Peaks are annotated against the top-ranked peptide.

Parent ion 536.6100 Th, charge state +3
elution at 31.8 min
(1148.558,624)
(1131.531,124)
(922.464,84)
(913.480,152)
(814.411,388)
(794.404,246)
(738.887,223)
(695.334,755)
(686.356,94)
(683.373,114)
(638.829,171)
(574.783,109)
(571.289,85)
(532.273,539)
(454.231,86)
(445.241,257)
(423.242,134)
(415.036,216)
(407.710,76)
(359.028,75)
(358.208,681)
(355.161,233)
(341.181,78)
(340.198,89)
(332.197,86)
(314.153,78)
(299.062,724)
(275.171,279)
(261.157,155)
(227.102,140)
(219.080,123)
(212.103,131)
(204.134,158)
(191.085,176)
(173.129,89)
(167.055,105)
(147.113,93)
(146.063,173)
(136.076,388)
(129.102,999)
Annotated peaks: 129.102 -> y1-H2O; 136.076 -> imm(Y); 147.113 -> y1; 191.085 -> a2; 212.103 -> int. PN; 219.080 -> b2; 227.102 -> int. PE; 261.157 -> y2; 314.153 -> b3-H2O; 340.198 -> y3-H2O; 341.181 -> y3-NH3; 355.161 -> int. PEQ; 358.208 -> y3; 407.710 -> b7++; 445.241 -> y4; 454.231 -> int. PEQV; 532.273 -> y5; 574.783 -> y10++; 638.829 -> y11++; 686.356 -> b6; 695.334 -> y6; 738.887 -> y13++; 794.404 -> y7; 814.411 -> b7; 913.480 -> b8; 922.464 -> y8; 1131.531 -> y10-NH3; 1148.558 -> y10
Peptide: MSLKPEQVYSSPNK (confidence 99%)
Modified residues: none | Formula: C70H114N18O23S | Calculated mass: 1606.8025 Da | Backbone bonds with an ion: 12 of 13 | Stretches of unproven order: P5-E6

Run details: The specimen is from Homo sapiens. Fragmentation by HCD.